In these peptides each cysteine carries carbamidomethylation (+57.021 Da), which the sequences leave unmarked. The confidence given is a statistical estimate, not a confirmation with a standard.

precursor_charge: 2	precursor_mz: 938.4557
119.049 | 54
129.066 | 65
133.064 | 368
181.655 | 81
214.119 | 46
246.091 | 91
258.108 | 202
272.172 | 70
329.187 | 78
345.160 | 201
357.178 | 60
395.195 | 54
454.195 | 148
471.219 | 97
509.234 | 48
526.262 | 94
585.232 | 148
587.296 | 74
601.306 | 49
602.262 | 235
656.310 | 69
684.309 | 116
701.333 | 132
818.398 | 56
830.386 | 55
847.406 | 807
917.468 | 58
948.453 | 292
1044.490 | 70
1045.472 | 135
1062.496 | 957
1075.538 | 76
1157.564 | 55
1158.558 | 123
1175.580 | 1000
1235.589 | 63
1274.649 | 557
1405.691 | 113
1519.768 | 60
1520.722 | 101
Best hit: AGEVNMVINTPYGNSGPR
Match confidence: secure, 99%
Modified residues: none
Precursor error: +1.3 ppm
Matched intensity: 81%
Protein match: Carbamoyl phosphate synthase large chain (carB, P9WPK3)
Species: Mycobacterium tuberculosis
Precursor neutral mass: 1874.897 Da
Peak assignments:
272.172 y2+ +PR
847.406 y8+
948.453 y9+ +T
1062.496 y10+ +N
1175.580 y11+ +I
1274.649 y12+ +V
1405.691 y13+ +M
129.066 b2+ +AG
258.108 b3+ +E
357.178 b4+ +V
471.219 b5+ +N
602.262 b6+ +M
701.333 b7+ +V
830.386 y8-NH3+
1044.490 y10-H2O+
1045.472 y10-NH3+
1157.564 y11-H2O+
1158.558 y11-NH3+
454.195 b5-NH3+
585.232 b6-NH3+
684.309 b7-NH3+
214.119 VN internal
246.091 NM internal
345.160 VNM internal

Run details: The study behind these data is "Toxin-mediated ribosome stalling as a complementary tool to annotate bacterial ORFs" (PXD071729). Source species: Mycobacterium tuberculosis H37Rv. Protease: trypsin. Acquisition instrument: Orbitrap Eclipse.